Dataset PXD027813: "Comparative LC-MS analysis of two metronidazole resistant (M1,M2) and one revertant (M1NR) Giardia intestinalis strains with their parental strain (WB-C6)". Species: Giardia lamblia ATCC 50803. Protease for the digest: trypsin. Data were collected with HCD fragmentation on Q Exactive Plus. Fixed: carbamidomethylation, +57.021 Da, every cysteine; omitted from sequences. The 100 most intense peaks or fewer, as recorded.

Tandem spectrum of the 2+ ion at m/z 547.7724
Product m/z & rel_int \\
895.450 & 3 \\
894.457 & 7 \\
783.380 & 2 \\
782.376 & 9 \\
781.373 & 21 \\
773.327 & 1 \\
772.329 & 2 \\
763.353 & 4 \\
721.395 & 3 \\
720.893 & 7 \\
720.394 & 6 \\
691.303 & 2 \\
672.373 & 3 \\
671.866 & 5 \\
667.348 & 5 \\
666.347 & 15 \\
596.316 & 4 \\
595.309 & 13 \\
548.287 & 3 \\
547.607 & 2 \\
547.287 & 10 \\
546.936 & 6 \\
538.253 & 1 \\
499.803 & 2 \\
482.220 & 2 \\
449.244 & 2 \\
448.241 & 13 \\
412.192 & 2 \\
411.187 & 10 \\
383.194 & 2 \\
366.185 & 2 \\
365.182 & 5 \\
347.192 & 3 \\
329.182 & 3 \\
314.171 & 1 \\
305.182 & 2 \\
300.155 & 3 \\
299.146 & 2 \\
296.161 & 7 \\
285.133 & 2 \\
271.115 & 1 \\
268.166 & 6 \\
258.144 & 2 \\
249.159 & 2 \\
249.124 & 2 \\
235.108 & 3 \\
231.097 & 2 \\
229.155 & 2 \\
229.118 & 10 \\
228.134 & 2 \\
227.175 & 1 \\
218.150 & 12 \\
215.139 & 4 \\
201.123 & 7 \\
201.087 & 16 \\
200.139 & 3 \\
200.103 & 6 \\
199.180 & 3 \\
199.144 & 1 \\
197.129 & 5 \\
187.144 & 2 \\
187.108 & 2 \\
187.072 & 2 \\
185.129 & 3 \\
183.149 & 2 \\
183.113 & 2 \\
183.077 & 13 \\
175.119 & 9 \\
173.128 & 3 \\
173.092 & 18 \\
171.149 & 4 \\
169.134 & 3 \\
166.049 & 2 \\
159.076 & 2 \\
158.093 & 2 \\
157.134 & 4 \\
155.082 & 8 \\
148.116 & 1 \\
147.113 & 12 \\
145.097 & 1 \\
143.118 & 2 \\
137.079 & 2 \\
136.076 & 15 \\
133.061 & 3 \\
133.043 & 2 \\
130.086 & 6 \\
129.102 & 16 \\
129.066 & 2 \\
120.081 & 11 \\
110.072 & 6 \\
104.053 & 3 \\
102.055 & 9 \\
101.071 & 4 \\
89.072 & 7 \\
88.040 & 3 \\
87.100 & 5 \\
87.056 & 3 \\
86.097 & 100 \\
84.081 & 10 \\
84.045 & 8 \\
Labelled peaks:
mz,ion
84.045,E-H2O immonium
84.081,K-NH3 immonium
86.097,L/I immonium
87.100,L/I immonium 13C
88.040,D immonium
102.055,a1
120.081,F immonium
129.102,y1-H2O
130.086,y1-NH3
147.113,y1
148.116,y1 13C
157.134,int AL-CO
159.076,int DA-CO
173.092,a2
183.077,b2-H2O
185.129,int AL
187.072,int DA
200.139,y2-H2O
201.087,b2
201.123,y2-NH3
218.150,y2
229.118,int LD
231.097,int TE
249.124,int FT
296.161,b3-H2O
300.155,int ALD
314.171,b3
329.182,y3-H2O
347.192,y3
411.187,b4-H2O
412.192,b4-H2O 13C
448.241,y4
449.244,y4 13C
482.220,b5-H2O
595.309,y5
596.316,y5 13C
666.347,y6
667.348,y6 13C
781.373,y7
782.376,y7 13C
783.380,y7 13C2
894.457,y8
ID: EALDAFTEAK, high
Calculated monoisotopic mass: 1093.5292 Da | Bond coverage: 8 of 9 | Precursor neutral mass: 1093.530 Da